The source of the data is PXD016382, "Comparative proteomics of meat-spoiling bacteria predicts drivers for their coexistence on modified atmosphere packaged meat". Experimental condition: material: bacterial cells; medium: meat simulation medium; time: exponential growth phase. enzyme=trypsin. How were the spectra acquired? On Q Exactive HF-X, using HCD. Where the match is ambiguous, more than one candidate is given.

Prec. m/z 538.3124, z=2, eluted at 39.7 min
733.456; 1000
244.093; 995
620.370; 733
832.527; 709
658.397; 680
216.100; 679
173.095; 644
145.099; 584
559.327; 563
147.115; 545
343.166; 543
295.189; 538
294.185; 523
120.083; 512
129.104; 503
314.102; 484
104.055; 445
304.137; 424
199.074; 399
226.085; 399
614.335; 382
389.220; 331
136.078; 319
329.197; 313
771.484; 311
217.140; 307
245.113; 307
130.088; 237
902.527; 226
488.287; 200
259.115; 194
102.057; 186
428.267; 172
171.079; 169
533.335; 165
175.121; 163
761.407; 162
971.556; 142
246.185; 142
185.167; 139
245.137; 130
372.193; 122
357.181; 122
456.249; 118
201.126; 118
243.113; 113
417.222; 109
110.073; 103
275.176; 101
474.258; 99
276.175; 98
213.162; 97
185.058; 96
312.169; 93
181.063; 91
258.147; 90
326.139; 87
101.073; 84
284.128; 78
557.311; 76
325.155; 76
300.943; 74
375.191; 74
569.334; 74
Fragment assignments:
mz,ion
147.115,y1 +K
246.185,y2 +V
533.335,y5 +SSI
620.370,y6 +S
733.456,y7 +I
832.527,y8 +V
244.093,b2 +NE
343.166,b3 +V
456.249,b4 +I
129.104,y1-H2O
130.088,y1-NH3
226.085,b2-H2O
325.155,b3-H2O
326.139,b3-NH3
216.100,a2
375.191,internal ISSS
102.057,immonium E
Possible identities: {"NEVISSSIVK": "strong"}
Formula: C46H82N12O17; Theoretical neutral mass: 1074.5921 Da; Mass error: +16.9 ppm; Backbone bonds with an ion: 6 of 9; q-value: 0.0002; Protein: Phosphopantetheine adenylyltransferase (coaD, A0A291C119); Location: 125-134; Species: Brochothrix thermosphacta
Apparently also in the isolation window: TAMLVAVNQK (2+), giving b2 173.095, y2 275.176, b3 304.137, y3 389.220, b4 417.222, y4 488.287, y5 559.327, y6 658.397, y7 771.484, y8 902.527